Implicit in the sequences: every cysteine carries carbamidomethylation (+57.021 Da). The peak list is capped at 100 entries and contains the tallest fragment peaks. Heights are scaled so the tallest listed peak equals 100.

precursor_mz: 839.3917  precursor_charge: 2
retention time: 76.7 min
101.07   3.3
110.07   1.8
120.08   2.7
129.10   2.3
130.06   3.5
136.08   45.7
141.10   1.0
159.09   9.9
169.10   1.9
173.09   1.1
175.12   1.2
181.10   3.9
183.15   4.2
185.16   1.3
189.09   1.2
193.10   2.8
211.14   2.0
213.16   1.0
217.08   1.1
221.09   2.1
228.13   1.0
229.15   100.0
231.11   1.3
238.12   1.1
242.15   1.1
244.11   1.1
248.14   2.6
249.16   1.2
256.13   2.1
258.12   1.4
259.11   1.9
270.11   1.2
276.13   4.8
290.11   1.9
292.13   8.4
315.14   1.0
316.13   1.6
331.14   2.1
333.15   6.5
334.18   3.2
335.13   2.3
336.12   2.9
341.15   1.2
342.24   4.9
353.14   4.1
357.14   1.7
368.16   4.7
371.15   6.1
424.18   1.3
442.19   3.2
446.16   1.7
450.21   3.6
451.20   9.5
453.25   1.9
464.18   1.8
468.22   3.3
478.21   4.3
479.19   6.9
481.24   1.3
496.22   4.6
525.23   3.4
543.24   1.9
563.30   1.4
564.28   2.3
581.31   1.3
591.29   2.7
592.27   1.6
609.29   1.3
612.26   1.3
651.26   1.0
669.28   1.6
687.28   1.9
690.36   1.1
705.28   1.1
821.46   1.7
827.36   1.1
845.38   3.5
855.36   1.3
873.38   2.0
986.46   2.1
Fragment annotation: 101.07: immonium Q, 136.08: immonium Y, 141.10: int. PA-CO, 159.09: immonium W, 169.10: int. PA, 173.09: int. AT, 189.09: int. TS, 211.14: y2-H2O, 229.15: y2, 238.12: int. PAS-H2O, 244.11: int. GW, 256.13: int. PAS, 292.13: int. YQ, 331.14: int. SGW, 336.12: b3, 342.24: y3, 371.15: int. PASD, 442.19: int. PASDA, 446.16: b4-H2O, 464.18: b4, 543.24: int. PASDAT
Shortlist:
- GDYQPASDATSGWLPL (0.25)
Neutral mass: 1676.769 Da

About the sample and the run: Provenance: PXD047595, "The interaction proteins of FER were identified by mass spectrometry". The biological material was derived from Arabidopsis thaliana. The sample: genotype: FER-GFP transgenic; treatment: FER-GFP pull-down. Enzymatic digestion was performed using trypsin. Fragmentation was carried out by HCD, with Q Exactive Plus as the instrument.